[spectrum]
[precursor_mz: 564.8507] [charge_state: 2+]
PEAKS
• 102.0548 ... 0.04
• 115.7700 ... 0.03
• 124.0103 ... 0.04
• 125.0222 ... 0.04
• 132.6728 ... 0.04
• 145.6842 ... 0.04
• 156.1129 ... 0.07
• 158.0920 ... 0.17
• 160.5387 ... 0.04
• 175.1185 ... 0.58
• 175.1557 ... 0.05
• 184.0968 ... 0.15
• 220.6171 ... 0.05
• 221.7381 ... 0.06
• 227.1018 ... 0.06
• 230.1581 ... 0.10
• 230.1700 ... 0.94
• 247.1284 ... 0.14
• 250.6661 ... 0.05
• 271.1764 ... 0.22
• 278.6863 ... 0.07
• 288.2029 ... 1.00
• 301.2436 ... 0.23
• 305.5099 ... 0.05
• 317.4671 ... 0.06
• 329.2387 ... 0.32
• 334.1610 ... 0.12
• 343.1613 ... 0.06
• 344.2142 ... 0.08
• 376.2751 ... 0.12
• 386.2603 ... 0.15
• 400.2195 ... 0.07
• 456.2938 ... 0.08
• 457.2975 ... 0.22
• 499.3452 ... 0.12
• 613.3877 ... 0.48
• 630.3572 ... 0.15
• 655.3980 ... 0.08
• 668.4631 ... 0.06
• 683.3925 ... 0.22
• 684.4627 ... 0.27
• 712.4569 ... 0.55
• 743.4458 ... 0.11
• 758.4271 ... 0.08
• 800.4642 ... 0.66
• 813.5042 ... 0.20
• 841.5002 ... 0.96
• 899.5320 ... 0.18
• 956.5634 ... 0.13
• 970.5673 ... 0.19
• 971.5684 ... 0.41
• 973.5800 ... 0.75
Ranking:
1. (tmt)-VGLGGVELR 0.99
Chemical formula: C47[13C]4H90N13[15N]O14; Monoisotopic mass: 1127.6865 Da; Cleavages seen: 7 of 8; Measured neutral mass: 1127.687 Da
Peak annotations:
288.20 y(2)
841.50 b(7)
230.17 tag ion
800.46 y(8)
175.12 y(1)
712.46 b(6)
613.39 b(5)
329.24 b(1)
684.46 a(6)
301.24 a(1)
271.18 y(2)-NH3
813.50 a(7)
158.09 y(1)-NH3
386.26 b(2)
630.36 y(6)
499.35 b(3)
743.45 y(7)
400.22 y(3)-NH3
343.16 int GGVE
102.05 imm E

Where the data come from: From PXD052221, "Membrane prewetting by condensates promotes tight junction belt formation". Sample source (organism): Canis lupus familiaris. Digestion protease: trypsin. MS instrument: Orbitrap Fusion Lumos.